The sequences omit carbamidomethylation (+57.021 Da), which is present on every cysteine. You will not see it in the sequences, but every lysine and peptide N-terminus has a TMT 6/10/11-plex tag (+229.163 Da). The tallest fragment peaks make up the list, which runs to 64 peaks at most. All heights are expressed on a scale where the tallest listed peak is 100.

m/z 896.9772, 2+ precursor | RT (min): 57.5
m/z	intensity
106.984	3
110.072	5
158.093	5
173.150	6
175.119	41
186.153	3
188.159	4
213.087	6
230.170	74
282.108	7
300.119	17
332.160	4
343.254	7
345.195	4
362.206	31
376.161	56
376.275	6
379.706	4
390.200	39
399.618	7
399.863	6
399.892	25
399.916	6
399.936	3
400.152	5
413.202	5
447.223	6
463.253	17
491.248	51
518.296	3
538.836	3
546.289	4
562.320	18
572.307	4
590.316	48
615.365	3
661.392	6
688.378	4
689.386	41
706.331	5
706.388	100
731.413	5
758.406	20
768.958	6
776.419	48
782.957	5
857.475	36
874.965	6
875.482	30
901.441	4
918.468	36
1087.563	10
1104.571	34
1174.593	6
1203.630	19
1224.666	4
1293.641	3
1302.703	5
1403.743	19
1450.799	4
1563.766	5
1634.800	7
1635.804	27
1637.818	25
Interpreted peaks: 158.09 = y1-NH3, 175.12 = y1, 213.09 = int. PD, 230.17 = intact tag, 282.11 = int. PDS-H2O, 300.12 = int. PDS, 332.16 = int. LW[Dioxidation], 362.21 = a1, 376.16 = y2-NH3, 390.20 = b1, 413.20 = int. PDSL, 463.25 = a2, 491.25 = b2, 562.32 = a3, 572.31 = b3-H2O, 590.32 = b3, 661.39 = a4, 688.38 = y5-H2O, 689.39 = b4, 706.39 = y5, 758.41 = b5-H2O, 776.42 = b5, 857.48 = b6-H2O, 875.48 = b6, 901.44 = y7-NH3, 918.47 = y7, 1087.56 = b8, 1104.57 = y9, 1174.59 = b9, 1203.63 = y10, 1302.70 = y11, 1403.74 = y12
Likeliest peptide: CTVVSVPDSLLW[Dioxidation]R
Assignment confidence: 90%
PTMs: dioxidation on W12
Chemical formula: C76[13C]4H130N19[15N]O24S
Explained intensity: 80%
Cleavages seen: 9 of 12
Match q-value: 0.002
Taxon: Rattus norvegicus

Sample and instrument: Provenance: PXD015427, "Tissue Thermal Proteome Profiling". Sample source (organism): Rattus norvegicus. Thermal proteome profiling is applied to tissues from animals dosed with the histone deacetylase inhibitor panobinostat, and to whole blood, to map proteome-wide thermal stability and organ-specific target and off-target engagement. Samples heated across a temperature range are multiplexed with TMT10 labels, so each run holds several temperature points. Protein cleavage by trypsin. Measured on Q Exactive (HCD).